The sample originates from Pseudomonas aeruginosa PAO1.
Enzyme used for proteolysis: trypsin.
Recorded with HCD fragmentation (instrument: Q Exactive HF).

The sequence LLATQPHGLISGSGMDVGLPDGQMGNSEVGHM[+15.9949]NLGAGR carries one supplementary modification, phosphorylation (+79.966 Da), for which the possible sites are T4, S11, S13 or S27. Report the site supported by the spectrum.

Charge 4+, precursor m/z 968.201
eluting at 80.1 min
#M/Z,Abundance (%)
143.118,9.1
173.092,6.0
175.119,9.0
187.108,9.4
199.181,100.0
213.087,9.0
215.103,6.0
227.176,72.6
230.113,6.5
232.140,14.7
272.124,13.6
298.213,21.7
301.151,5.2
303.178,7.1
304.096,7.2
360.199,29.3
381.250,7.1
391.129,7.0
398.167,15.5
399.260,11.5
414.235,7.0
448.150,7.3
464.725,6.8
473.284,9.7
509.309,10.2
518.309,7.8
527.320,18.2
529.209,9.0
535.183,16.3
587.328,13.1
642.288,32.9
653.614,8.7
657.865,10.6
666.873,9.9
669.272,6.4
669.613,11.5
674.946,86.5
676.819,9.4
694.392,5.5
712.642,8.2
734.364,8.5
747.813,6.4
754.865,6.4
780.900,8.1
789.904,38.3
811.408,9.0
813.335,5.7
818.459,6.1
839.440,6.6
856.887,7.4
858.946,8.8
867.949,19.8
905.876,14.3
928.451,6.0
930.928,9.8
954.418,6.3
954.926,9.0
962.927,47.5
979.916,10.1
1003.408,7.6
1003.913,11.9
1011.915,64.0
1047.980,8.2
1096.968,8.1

The site is S27, and the peptide is written LLATQPHGLISGSGMDVGLPDGQMGNS[+79.9663]EVGHM[+15.9949]NLGAGR. The assignment to S27 agrees with y19+++ at 674.946, b16++ at 789.904 and y19++ at 1011.915, while the assignment to S13 does not. The ions y19+++ at 674.946, b16++ at 789.904 and y19++ at 1011.915 fit S27 and not S11. S27 accounts for y19+++ at 674.946, b16++ at 789.904 and y19++ at 1011.915, which T4 cannot do.

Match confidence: almost certain
Matched peaks: y1 +R at 175.119, y2 +G at 232.140, y3 +A at 303.178, y4 +G at 360.199, y5 +L at 473.284, y6 +N at 587.328, y7 +M[+15.9949] at 734.364, y9 +GH at 928.451, y9++ at 464.725, y14++ at 747.813, y15++ +M at 813.335, y17++ +GQ at 905.876, y19++ +PD at 1011.915, y19+++ at 674.946, y20+++ +L at 712.642, y21++ +G at 1096.968, b2 +LL at 227.176, b3 +A at 298.213, b4 +T at 399.260, b5 +Q at 527.320, b8 +PHG at 818.459, b14++ at 666.873, b16++ +MD at 789.904, b17++ +V at 839.440, b18++ +G at 867.949, y17-H3PO4++ at 856.887, y19-H3PO4++ at 962.927, y19-CH4SO++ at 979.916, y19-NH3++ at 1003.408, y21-H3PO4++ at 1047.980, b4-H2O at 381.250, b5-H2O at 509.309, b14-H2O++ at 657.865, b16-H2O++ at 780.900, b18-H2O++ at 858.946, a2 at 199.181, int. AT at 173.092, int. DV-CO at 187.108, int. PD at 213.087, int. DV at 215.103, int. TQ at 230.113, int. DVG at 272.124, int. ATQ at 301.151, int. GMD at 304.096, int. SGMD at 391.129, int. PDGQ at 398.167, int. LATQ at 414.235, int. PHGLI at 518.309, int. PDGQM at 529.209, y19-NH3++ isotope at 1003.913